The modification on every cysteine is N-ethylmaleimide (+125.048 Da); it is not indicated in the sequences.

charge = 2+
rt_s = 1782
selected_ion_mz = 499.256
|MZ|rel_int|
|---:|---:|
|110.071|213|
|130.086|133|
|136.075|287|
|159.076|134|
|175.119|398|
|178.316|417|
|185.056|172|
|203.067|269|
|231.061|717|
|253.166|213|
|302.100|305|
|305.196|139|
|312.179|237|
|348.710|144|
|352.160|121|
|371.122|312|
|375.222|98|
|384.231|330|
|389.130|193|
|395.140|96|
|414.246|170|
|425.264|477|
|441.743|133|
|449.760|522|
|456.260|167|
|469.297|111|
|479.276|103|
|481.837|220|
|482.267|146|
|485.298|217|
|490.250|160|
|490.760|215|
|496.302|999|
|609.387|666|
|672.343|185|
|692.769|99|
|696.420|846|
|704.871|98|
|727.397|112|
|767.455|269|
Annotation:
  175.119 y1 +R
  312.179 y2 +H
  425.264 y3 +L
  496.302 y4 +A
  609.387 y5 +L
  305.196 y5(2+)
  696.420 y6 +S
  348.710 y6(2+)
  767.455 y7 +A
  384.231 y7(2+)
  441.743 y8(2+) +D
  231.061 b2 +DD
  302.100 b3 +A
  389.130 b4 +S
  479.276 y4-17
  375.222 y7-18(2+)
  371.122 b4-18
  203.067 a2
  490.250 parent-18(2+)
  159.076 int. AS
  110.071 imm(H)
Putative peptide: DDASLALHR
Confidence: 0.99
Modifications: none
Molecular formula: C41H68N14O15
Calculated monoisotopic mass: 996.4989 Da
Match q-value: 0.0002
Residues the ladder does not order: none

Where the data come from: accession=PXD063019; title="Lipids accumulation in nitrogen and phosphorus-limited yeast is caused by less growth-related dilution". Organisms in this study: Yarrowia lipolytica and Rhodotorula toruloides. Experimental condition: strain: IFO0880; material: cells; method: label-free data-dependent acquisition, Orbitrap Fusion Lumos. Protease: trypsin. The fragments were produced by HCD.